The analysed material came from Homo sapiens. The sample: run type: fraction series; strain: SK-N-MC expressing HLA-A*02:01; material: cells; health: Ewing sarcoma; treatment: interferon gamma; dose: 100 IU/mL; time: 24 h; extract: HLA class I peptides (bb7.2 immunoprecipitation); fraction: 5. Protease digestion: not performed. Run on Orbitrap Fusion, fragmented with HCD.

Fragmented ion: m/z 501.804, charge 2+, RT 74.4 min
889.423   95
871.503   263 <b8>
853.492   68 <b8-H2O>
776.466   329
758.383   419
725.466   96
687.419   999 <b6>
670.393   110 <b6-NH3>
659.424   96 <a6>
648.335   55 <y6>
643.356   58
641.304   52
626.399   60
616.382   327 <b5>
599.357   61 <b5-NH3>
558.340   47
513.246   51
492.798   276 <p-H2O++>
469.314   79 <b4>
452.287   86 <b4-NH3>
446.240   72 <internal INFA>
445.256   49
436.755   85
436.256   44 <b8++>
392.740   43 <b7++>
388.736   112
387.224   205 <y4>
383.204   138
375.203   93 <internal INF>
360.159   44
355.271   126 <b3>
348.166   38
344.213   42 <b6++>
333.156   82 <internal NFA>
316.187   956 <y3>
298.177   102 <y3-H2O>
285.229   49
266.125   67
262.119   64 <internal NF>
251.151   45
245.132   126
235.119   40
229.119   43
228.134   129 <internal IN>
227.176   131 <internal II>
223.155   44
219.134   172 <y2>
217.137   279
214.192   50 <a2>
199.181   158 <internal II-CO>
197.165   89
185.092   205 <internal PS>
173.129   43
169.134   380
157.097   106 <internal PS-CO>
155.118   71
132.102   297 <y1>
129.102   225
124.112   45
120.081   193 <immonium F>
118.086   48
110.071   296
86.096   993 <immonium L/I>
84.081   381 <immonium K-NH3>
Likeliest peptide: KIINFAPSL (prob. 99%)
Mods: none; Molecular formula: C48H79N11O12; Theoretical neutral mass: 1001.5910 Da; Matched intensity: 66%; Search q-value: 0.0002; Taxon: Homo sapiens; Stretches of unproven order: K1-I3
Apparently also in the isolation window: LMDFIHQV (2+, m/z 501.76): y1 118.09, b2 245.13, b3 360.16, y3 383.20, y5 643.36, y6 758.38, y7 889.42